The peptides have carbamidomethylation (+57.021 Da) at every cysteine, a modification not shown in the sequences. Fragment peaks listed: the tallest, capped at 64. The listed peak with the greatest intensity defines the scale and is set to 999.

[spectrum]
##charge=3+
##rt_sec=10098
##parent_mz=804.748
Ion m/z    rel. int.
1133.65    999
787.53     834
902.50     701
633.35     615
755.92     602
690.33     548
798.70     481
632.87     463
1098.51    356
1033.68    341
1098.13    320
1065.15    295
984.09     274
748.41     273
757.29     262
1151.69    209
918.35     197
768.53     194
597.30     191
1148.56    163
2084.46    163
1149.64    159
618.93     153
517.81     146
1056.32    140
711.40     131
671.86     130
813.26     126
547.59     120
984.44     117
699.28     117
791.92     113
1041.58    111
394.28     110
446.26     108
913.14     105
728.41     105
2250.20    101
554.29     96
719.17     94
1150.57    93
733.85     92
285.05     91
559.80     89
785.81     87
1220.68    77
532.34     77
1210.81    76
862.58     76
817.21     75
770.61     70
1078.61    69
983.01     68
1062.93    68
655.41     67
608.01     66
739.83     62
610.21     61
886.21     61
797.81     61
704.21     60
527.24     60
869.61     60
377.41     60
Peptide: AVIPVHLFGQMADMDPIMDIAK (prob. 0.99)
PTMs: none | Monoisotopic mass: 2411.2051 Da | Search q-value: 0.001 | From protein: DegT/DnrJ/EryC1/StrS aminotransferase domain-containing protein (dnm_060660, A0A975BQX5) | Protein positions: 127-148 | Organism: Desulfonema magnum
Fragment annotation: {"1133.65": "b21^2", "787.53": "y7", "902.50": "y8", "755.92": "b14^2", "690.33": "y6", "798.70": "precursor-H2O^3", "632.87": "b12^2", "1098.51": "b20^2", "1033.68": "y9", "1065.15": "y19^2", "984.09": "b18^2", "748.41": "y20^3", "918.35": "b17^2", "768.53": "y14^2", "597.30": "b11^2", "1148.56": "y10", "1056.32": "y19-H2O^2", "813.26": "b15^2", "1041.58": "b19^2", "394.28": "y7^2", "446.26": "y4", "770.61": "y7-NH3", "739.83": "y13^2", "610.21": "y11^2"}

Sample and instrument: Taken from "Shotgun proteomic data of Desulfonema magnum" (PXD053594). Species of origin: Desulfonema magnum str. Montpellier. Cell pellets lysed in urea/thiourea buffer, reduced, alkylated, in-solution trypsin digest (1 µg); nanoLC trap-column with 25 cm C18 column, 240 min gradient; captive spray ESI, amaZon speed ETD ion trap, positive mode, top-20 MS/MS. The digestion used trypsin. Instrument used: Bruker Daltonics amaZon series. Fragment m/z values are accurate only to about 0.5.